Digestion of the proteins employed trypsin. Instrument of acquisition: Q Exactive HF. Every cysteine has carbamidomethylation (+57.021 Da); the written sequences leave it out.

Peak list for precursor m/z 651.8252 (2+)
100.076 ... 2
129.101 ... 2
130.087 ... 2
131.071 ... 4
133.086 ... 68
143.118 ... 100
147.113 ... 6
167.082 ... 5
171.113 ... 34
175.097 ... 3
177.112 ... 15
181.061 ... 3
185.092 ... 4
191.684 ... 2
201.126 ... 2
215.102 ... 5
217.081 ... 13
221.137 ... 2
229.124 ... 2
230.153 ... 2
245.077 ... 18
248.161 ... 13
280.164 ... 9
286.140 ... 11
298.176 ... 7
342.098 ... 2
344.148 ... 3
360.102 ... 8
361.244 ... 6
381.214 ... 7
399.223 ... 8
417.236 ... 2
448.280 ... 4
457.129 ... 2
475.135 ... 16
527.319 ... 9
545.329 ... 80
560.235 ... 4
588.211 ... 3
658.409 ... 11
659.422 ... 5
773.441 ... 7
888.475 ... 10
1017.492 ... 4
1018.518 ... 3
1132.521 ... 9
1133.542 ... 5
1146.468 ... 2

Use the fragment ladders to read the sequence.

Precursor (2+) at m/z 651.8252: neutral mass 1301.636 Da.

y ions: C-terminus first, starting mass water plus a proton (19.018):
y1 147.113: +128.095 = K
y2 248.161: +101.048 = T
y3 361.244: +113.083 = L/I
y4 448.280: +87.036 = S
y5 545.329: +97.049 = P
y6 658.409: +113.080 = L/I
y7 773.441: +115.032 = D
y8 888.475: +115.034 = D
End of the y ladder to MH+: 414.17 = a stretch that the mass alone does not identify

b ladder as read from the N-terminus, with a proton (1.007) as the base:
b2 171.113: +170.106 = possibly A + V, or G + L/I
b3 286.140: +115.027 = D

Joining the ladders at b 286.140 and y 888.475: 129.04 = E

Reading, N- to C-terminus: {170.106}DEDDLPSLTK (unresolved stretches are given as masses). Read L as L or I.

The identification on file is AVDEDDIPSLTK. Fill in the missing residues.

The gap of 170.106 is AV, calculated 170.106.
Whole peptide: calculated 1301.635 Da, measured 1301.636.

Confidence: 99%
Ion assignments:
129.101	y_1-H2O
130.087	y_1-NH3
143.118	a_2
147.113	y_1
167.082	int(PS-H2O)
171.113	b_2
185.092	int(PS)
215.102	int(VD)
217.081	int(DE-CO)
230.153	y_2-H2O
245.077	int(DE)
248.161	y_2
280.164	int(IPS-H2O)
286.140	b_3
298.176	int(IPS)
344.148	int(VDE)
360.102	int(DED)
361.244	y_3
399.223	int(PSLT)
448.280	y_4
527.319	y_5-H2O
545.329	y_5
658.409	y_6
773.441	y_7
888.475	y_8